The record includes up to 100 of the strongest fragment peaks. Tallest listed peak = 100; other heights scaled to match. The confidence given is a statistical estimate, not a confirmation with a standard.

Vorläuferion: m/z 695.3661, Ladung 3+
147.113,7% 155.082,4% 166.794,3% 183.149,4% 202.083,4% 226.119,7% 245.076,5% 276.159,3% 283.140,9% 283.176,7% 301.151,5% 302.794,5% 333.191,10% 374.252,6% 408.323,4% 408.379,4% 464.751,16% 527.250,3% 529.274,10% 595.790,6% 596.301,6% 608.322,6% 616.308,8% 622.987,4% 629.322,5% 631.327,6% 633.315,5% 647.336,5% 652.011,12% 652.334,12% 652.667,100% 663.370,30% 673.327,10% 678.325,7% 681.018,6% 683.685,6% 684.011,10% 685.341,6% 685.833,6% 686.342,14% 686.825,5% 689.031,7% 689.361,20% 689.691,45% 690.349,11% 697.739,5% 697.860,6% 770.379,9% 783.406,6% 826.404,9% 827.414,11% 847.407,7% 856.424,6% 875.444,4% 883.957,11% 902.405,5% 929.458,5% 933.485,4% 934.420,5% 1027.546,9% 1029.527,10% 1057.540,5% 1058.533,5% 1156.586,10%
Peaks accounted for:
- 147.113: y1
- 202.083: b2
- 283.140: b3-H2O
- 301.151: b3
- 374.252: y3
- 464.751: y8^2+
- 529.274: y9^2+
- 629.322: b6
- 689.361: p-H2O^3+
- 689.691: p-NH3^3+
- 827.414: y14-NH3^2+
- 847.407: b15-NH3^2+
- 883.957: y15-NH3^2+
- 933.485: y16-NH3^2+
- 1027.546: b9
- 1057.540: y9
- 1156.586: b10
Proposed peptide: NSVLTNRIEEGERPDRAK - highly likely, 90%
Modifications: none; Elemental formula: C85H146N30O31; Calculated monoisotopic mass: 2083.0770 Da; Cleavages seen: 7 of 17; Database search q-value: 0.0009; Source protein: Putative helicase MOV-10 (Mov10, P23249); Location: 265-282; Taxon: Mus musculus; Measured neutral mass: 2083.076 Da

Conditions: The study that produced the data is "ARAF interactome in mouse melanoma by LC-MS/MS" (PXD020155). The analysed material came from Mus musculus. Recorded for this sample: strain: NRAS-mutated mouse melanoma cells; material: cultured melanoma cells; medium: HAM F-12 with 10% fetal bovine serum; extract: anti-ARAF immunoprecipitation, on-bead tryptic digest. Enzyme used for proteolysis: trypsin. Instrument: Q Exactive HF-X; fragmentation: HCD.